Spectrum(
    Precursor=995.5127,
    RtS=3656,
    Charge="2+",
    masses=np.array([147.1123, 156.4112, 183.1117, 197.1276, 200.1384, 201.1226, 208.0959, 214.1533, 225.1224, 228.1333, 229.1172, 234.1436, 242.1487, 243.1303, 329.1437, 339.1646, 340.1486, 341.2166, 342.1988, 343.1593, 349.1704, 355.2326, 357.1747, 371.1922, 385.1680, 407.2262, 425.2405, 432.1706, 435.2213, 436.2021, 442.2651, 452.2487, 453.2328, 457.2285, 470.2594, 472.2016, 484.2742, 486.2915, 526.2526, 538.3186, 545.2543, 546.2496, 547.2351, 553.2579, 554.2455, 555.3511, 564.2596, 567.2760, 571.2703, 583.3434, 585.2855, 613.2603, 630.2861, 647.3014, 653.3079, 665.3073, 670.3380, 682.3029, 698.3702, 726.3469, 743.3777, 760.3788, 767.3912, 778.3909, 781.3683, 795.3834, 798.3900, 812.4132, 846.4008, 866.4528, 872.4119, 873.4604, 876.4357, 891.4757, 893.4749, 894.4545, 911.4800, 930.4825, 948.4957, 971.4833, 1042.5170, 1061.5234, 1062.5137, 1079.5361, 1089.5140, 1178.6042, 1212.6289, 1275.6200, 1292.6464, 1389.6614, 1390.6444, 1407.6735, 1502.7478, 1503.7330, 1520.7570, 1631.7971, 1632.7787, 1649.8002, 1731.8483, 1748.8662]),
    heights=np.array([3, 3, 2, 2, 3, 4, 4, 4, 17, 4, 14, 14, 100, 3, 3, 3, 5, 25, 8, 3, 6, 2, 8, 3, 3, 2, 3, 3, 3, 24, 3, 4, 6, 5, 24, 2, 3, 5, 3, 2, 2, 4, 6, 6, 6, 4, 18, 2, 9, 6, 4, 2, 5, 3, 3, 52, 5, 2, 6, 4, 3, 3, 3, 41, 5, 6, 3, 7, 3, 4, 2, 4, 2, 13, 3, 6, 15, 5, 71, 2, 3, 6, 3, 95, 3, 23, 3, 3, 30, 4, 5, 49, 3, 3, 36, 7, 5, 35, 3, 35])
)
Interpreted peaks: y1 147.1123, int. QV-CO 200.1384, int. VE-CO 201.1226, a2 214.1533, b2-NH3 225.1224, int. QV 228.1333, int. VE 229.1172, y2 234.1436, b2 242.1487, int. DNV 329.1437, int. QVE-H2O 339.1646, b3 341.2166, int. VEL 342.1988, int. LDN 343.1593, y3 349.1704, int. QVE 357.1747, int. TQSD 432.1706, y4 436.2021, a4 442.2651, b4-H2O 452.2487, b4-NH3 453.2328, int. VELD 457.2285, b4 470.2594, int. ELDN 472.2016, y5-H2O 546.2496, y5-NH3 547.2351, a5 555.3511, y5 564.2596, b5 583.3434, y6-H2O 647.3014, y6 665.3073, b6 698.3702, y7-H2O 760.3788, y7 778.3909, b7-NH3 795.3834, b7 812.4132, y8-H2O 873.4604, y8 891.4757, b8-H2O 893.4749, b8-NH3 894.4545, b8 911.4800, y9-H2O 930.4825, y9 948.4957, b9 1042.5170, y10-H2O 1061.5234, y10-NH3 1062.5137, y10 1079.5361, y11 1178.6042, b11 1212.6289, y12-NH3 1275.6200, y12 1292.6464, y13-H2O 1389.6614, y13-NH3 1390.6444, y13 1407.6735, y14-H2O 1502.7478, y14-NH3 1503.7330, y14 1520.7570, y15-H2O 1631.7971, y15-NH3 1632.7787, y15 1649.8002, y16-NH3 1731.8483, y16 1748.8662
ID: LQVELDNVMGLLTQSDSK (prob. 99%)
Mods: none | Formula: C84H144N22O31S | Calculated mass: 1989.0089 Da | Intensity explained: 88% | Backbone bonds with an ion: 16 of 17 | From protein: Myosin-9 (MYH9, Q258K2) | Position in protein: 1278-1295 | Species: Canis lupus | Stretches of unproven order: L1-Q2

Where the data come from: The biological material was derived from Canis lupus lupus. The sample: material: periodontal ligament stem cells. Protein cleavage by trypsin. Instrument of acquisition: Q Exactive.